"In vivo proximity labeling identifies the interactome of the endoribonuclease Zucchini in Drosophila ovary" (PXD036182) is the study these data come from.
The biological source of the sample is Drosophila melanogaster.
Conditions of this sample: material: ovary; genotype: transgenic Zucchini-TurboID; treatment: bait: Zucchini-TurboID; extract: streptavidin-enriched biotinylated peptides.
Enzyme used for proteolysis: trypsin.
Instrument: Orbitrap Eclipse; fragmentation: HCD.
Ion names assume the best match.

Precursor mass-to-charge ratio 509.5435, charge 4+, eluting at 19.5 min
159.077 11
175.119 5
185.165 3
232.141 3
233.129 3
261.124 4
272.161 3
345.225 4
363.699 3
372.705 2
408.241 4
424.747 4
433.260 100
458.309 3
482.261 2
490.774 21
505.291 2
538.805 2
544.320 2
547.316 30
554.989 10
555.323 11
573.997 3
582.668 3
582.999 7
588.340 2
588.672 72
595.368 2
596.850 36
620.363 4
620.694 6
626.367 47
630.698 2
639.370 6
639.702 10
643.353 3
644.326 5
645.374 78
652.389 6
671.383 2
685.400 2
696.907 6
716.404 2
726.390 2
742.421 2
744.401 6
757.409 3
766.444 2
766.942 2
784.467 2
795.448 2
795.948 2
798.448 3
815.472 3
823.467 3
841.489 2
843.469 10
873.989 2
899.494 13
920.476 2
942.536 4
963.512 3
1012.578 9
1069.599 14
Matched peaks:
- 175.119: y1 +R
- 232.141: y2 +G
- 345.225: y3 +L
- 458.309: y4 +L
- 595.368: y5 +H
- 652.389: y6 +G
- 433.260: y8(2+) +GR
- 490.774: y9(2+) +D
- 547.316: y10(2+) +I
- 596.850: y11(2+) +V
- 696.907: y13(2+) +TV
- 554.989: y15(3+) +NR
- 588.672: y16(3+) +T
- 626.367: y17(3+) +L
- 645.374: y18(3+) +G
- 159.077: b2 +TG
- 272.161: b3 +L
- 643.353: b6 +TNR
- 744.401: b7 +T
- 372.705: b7(2+)
- 843.469: b8 +V
- 942.536: b9 +V
- 424.747: y8-NH3(2+)
- 963.512: y9-NH3
- 482.261: y9-NH3(2+)
- 538.805: y10-NH3(2+)
- 588.340: y11-NH3(2+)
- 766.444: y14-NH3(2+)
- 823.467: y15-NH3(2+)
- 873.989: y16-NH3(2+)
- 726.390: b7-H2O
- 363.699: b7-H2O(2+)
- 716.404: a7
- 815.472: a8
- 505.291: prec-NH3(4+)
- 555.323: y15(3+) M+1
- 766.942: y14-NH3(2+) M+1
Top candidate: TGLTNRTVVIDGRGHLLGR (99%)
Modified residues: none | Formula: C86H151N31O26 | Theoretical neutral mass: 2034.1447 Da | Precursor error: +0.1 ppm | Explained intensity: 81% | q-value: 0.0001 | Protein: Large ribosomal subunit protein uL13 (RpL13A, Q9VNE9) | Precursor neutral mass: 2034.145 Da | Residues whose order the peaks leave open: N5-R6, G12-R13